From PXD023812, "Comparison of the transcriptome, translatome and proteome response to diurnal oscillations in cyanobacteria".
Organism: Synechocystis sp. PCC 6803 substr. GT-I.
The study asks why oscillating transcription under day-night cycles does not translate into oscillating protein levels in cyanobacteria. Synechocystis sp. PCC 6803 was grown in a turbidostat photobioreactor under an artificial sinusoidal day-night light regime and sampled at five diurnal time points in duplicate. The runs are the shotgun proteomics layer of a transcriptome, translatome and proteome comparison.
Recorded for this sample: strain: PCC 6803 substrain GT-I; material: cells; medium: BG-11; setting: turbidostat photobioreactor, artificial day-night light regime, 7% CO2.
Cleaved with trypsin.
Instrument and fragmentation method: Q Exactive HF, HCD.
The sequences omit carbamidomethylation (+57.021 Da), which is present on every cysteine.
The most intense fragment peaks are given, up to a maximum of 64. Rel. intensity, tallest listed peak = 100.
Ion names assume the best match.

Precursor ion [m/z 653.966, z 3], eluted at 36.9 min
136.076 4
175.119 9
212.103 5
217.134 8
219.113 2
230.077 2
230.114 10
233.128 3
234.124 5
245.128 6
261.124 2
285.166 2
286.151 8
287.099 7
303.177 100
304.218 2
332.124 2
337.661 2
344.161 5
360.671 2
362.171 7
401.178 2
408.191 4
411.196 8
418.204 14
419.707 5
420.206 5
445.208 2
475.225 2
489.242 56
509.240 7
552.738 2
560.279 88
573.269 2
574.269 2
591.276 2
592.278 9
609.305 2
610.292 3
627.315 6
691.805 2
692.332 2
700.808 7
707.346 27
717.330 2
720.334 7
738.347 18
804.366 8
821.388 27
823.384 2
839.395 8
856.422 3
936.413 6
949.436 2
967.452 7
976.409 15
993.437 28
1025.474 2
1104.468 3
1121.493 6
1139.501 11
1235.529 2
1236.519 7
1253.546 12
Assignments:
y1 +R	175.12
y2 +Q	303.18
y3 +D	418.20
y4 +A	489.24
y5 +A	560.28
y6 +F	707.35
y7 +N	821.39
y7^2	411.20
y8 +N[Deamidated]	936.41
y9 +G	993.44
y10 +Q	1121.49
b2 +FP	245.13
b3 +Y	408.19
b4 +T	509.24
b5 +T	610.29
b6 +Q	738.35
b7 +T	839.40
b8 +Q	967.45
b10 +GN[Deamidated]	1139.50
b11 +N	1253.55
y2-H2O	285.17
y2-NH3	286.15
y3-NH3	401.18
y7-NH3	804.37
y9-NH3	976.41
y10-NH3	1104.47
y10-NH3^2	552.74
y13-H2O^2	717.33
b5-H2O	592.28
b6-H2O	720.33
b8-H2O	949.44
b11-H2O	1235.53
b11-NH3	1236.52
a2	217.13
int. TQ-H2O	212.10
int. FA	219.11
int. N[Deamidated]N	230.08
int. TQ	230.11
int. PY-CO	233.13
int. PY	261.12
int. GN[Deamidated]N	287.10
int. PYT-H2O	344.16
int. PYT	362.17
int. PYTTQ	591.28
Y immonium	136.08
Proposed peptide: FPYTTQTQGN[Deamidated]NFAADQR
Reliability: firm, 98%
Elemental formula: C85H122N24O30 | Monoisotopic mass: 1958.8759 Da | Species: Synechocystis sp. | Order not fixed by the main ion series: F1-P2